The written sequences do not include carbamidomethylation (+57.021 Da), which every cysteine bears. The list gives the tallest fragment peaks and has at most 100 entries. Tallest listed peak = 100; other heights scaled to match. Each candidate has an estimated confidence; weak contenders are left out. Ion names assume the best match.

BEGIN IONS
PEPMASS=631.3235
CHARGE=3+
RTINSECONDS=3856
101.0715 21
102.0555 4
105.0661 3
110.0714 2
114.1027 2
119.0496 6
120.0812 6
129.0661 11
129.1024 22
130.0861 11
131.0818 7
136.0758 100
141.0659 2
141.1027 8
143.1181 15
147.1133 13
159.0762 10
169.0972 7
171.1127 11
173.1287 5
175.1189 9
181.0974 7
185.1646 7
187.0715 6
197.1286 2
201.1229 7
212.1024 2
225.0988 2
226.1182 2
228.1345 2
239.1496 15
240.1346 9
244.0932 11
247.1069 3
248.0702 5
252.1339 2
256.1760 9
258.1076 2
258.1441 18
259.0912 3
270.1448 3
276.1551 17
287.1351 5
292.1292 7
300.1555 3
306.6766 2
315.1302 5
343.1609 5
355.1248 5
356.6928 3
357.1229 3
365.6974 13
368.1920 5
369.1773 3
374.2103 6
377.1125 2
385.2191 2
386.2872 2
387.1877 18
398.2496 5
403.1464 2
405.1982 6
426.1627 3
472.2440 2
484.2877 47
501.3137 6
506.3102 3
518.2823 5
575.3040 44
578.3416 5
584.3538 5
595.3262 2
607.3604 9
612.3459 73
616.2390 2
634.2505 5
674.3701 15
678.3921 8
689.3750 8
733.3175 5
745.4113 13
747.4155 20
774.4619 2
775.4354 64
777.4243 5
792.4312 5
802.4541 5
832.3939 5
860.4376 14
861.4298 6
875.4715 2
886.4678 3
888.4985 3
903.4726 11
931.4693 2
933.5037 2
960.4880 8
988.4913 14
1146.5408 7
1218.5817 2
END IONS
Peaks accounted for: imm. Y (136.0758), b5 (612.3459), b4 (484.2877), y5 (575.3040), y1-H2O (129.1024), imm. Q (101.0715), y3-H2O (387.1877), y2-H2O (258.1441), y2 (276.1551), y6 (674.3701), internal AV-CO (143.1181), b2-NH3 (239.1496), y8 (860.4376), y10 (988.4913), y1 (147.1133), y7 (745.4113), internal GA (129.0661), b7 (903.4726), internal DQ (244.0932), internal AV (171.1127), y1-NH3 (130.0861), internal AD-CO (159.0762), b2 (256.1760), b8 (960.4880), b10 (1146.5408), internal QY (292.1292), y3 (405.1982), internal AD (187.0715), internal GADA (315.1302), a5 (584.3538), internal DAVG (343.1609), y4 (518.2823), imm. E (102.0555), internal GLE (300.1555), internal EE (259.0912), internal ADA (258.1076), internal RID (385.2191), internal AVG (228.1345), b5^2 (306.6766), b5-NH3 (595.3262), a7 (875.4715), y9 (931.4693)
Peptide: VRIDQYQGADAVGLEEK with an M+1 precursor
Probability: 0.90
Next best: nothing close
Elemental formula: C81H131N23O29 | Backbone bonds with an ion: 13 of 16 | Source protein: Thioredoxin-like protein 1 (TXNL1, O43396) | Location: 86-102 | Species: Homo sapiens

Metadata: The analysed material came from Homo sapiens. The sample: material: primary fibroblasts; treatment: interleukin 1-beta; extract: cytoplasmic fraction; method: Q Exactive, data-dependent, label-free. Proteolysis: trypsin. These are HCD spectra.